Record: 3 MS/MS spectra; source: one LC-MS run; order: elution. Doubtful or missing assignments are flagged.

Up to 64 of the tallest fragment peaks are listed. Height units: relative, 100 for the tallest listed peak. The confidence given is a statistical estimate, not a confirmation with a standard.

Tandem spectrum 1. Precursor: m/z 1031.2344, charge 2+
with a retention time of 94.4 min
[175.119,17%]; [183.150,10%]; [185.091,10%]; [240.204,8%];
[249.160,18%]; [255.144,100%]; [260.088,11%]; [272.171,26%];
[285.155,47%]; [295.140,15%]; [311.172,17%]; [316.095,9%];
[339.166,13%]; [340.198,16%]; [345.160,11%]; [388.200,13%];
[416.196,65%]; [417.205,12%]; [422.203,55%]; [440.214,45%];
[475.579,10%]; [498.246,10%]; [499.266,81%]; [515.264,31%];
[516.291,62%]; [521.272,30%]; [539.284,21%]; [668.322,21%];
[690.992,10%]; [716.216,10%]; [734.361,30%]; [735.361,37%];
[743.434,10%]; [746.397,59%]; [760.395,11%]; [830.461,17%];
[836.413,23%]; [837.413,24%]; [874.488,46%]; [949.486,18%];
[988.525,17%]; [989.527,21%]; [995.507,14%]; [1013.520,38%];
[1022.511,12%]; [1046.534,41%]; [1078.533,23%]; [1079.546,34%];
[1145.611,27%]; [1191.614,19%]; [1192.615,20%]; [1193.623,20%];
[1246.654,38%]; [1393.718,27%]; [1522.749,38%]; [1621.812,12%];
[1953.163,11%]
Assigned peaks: nothing assigned
First choice: unidentified
Observed mass: 2060.454 Da

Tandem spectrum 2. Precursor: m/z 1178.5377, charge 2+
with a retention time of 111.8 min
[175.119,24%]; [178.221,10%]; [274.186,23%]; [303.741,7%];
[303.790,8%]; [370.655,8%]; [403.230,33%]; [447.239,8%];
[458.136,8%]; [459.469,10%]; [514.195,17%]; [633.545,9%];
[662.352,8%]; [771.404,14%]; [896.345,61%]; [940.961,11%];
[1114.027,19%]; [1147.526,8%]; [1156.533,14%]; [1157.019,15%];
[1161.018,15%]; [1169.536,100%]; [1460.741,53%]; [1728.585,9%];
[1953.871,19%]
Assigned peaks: nothing assigned
First choice: not identified
Observed mass: 2355.061 Da

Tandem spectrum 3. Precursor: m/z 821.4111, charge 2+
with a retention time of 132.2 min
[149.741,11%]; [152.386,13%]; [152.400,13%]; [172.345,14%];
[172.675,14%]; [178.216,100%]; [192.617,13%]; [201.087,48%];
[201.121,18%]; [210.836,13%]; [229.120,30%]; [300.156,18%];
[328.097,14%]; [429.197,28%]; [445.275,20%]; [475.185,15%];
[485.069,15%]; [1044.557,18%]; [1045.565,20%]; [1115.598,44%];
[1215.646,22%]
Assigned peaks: nothing assigned
First choice: no reliable match
Observed mass: 1640.808 Da
A peptide near this m/z would explain some peaks: AEVEVADELLENLAK, 2+, precursor 821.93. Ions: 201.087 [b2], 300.156 [b3], 429.197 [b4], 445.275 [y4], 1044.557 [y9], 1115.598 [y10]

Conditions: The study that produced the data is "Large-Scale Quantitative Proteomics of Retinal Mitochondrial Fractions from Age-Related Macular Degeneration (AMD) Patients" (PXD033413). Biological source: Homo sapiens. The sample: material: retinal pigment epithelium, organelle-enriched fraction; clinical group: no AMD (Minnesota Grading System stage 1). The digesting enzyme was trypsin. Acquisition was done on Orbitrap Fusion Lumos.